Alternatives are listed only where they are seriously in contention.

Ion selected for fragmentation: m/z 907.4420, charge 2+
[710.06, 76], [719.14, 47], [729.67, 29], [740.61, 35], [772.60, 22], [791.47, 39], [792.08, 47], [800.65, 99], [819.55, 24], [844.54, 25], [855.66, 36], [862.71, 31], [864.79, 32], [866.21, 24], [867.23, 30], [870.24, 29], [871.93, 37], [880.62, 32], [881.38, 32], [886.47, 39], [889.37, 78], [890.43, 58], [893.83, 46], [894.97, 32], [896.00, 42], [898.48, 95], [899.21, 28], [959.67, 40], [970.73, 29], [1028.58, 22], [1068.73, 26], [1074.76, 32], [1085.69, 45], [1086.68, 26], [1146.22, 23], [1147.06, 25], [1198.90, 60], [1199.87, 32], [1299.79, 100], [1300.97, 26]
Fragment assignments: 740.61 [y6]; 855.66 [y7]; 970.73 [y8]; 1085.69 [y9]; 1198.90 [y10]; 1299.79 [y11]; 719.14 [y12^2]; 800.65 [y13^2]; 729.67 [b6]; 844.54 [b7]; 959.67 [b8]; 1074.76 [b9]; 1068.73 [y9-NH3]; 898.48 [parent-H2O^2]; 1086.68 [y9 iso1]; 1199.87 [y10 iso1]; 1300.97 [y11 iso1]
Interpretation: TIYHTLDDDAYLFAR
Confidence: 0.99
Mods: none; Chemical formula: C83H120N20O26; Calculated mass: 1812.8683 Da; Cleavages seen: 8 of 14

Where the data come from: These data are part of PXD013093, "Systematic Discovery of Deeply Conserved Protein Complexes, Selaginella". Species: Selaginella moellendorffii. Conditions of this sample: run type: fraction series; material: green tissue; extract: native protein extract, size exclusion chromatography; fraction: SEC fraction 05. Proteins were proteolysed with trypsin. Which instrument? Orbitrap Fusion Lumos. Fragment m/z values are accurate only to about 0.5.